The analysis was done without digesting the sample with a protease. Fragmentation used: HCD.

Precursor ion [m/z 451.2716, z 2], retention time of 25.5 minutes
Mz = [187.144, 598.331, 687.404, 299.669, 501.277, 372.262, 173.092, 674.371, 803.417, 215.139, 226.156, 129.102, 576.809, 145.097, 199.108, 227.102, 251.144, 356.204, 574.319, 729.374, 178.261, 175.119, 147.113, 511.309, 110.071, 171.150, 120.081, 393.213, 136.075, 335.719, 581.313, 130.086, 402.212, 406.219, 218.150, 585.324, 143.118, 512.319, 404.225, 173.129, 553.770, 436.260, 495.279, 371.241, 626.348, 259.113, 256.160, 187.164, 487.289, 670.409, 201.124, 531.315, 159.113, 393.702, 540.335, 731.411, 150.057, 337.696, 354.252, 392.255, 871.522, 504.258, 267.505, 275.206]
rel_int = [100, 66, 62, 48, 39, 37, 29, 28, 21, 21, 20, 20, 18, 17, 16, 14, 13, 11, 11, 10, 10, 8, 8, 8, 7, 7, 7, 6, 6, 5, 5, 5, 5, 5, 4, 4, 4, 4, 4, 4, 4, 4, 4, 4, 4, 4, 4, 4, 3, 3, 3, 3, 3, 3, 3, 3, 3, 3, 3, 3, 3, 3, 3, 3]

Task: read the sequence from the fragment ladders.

For the precursor at m/z 451.2716 in charge state 2+, the neutral mass is 900.529 Da.

y series, read from the C-terminus, starting from water plus a proton (19.018):
y1 147.113: +128.095 = K
y2 275.206: +128.093 = K
y3 372.262: +97.056 = P
y4 487.289: +115.027 = D
y5 574.319: +87.030 = S
y6 687.404: +113.085 = L/I
From the end of the y ladder to the whole peptide (MH+): 214.13 = a gap that fits L/I + T (order open)

Partial sequence: <gap 214.13>LSDPKK. L stands for leucine or isoleucine, which have the same mass.

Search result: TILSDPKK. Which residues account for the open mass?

Gap 214.13 -> TI (214.132)
Whole peptide: calculated 900.528 Da, measured 900.529.

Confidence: 0.99
Peak assignments:
| m/z | ion |
|---|---|
| 129.102 | y1-H2O |
| 130.086 | y1-NH3 |
| 147.113 | y1 |
| 187.144 | a2 |
| 215.139 | b2 |
| 275.206 | y2 |
| 354.252 | y3-H2O |
| 372.262 | y3 |
| 487.289 | y4 |
| 574.319 | y5 |
| 687.404 | y6 |